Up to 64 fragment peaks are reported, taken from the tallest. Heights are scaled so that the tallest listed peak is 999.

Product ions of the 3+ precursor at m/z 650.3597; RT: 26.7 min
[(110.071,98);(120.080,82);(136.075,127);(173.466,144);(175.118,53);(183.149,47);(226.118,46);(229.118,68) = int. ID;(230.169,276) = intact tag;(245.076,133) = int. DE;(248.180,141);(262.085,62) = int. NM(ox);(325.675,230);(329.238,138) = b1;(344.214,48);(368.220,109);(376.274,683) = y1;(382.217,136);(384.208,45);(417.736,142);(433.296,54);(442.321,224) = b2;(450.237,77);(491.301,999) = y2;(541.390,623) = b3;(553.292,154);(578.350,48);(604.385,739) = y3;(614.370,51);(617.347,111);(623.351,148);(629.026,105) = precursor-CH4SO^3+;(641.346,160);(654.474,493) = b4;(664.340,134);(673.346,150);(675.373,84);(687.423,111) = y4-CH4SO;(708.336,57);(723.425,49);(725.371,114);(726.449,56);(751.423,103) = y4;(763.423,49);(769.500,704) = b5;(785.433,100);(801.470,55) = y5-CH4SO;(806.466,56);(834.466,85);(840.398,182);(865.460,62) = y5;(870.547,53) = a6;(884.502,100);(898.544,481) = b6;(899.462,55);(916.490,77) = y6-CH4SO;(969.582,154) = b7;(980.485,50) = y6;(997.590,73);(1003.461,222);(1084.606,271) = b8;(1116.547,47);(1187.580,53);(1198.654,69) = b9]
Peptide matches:
1. (tmt)-VLVIDEADNM(ox)LDK(tmt) | 99%
Modifications: a TMT 6/10/11-plex tag on the N-terminus, oxidation on M10 and a TMT 6/10/11-plex tag on K13
Formula: C79[13C]8H147N17[15N]2O28S
Backbone bonds with an ion: 12 of 12
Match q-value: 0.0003
Stretches of unproven order: none

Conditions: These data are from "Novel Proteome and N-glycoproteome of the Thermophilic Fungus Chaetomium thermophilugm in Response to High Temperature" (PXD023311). Biological source: Thermochaetoides thermophila. Experimental condition: strain: CGMCC 3.17990; material: mycelium; medium: CCM medium; time: 3 days growth; temperature: 30, 50 and 55 °C mixed in one TMT set; fraction: 7. Protein cleavage by trypsin. Instrument: Q Exactive Plus; fragmentation: HCD.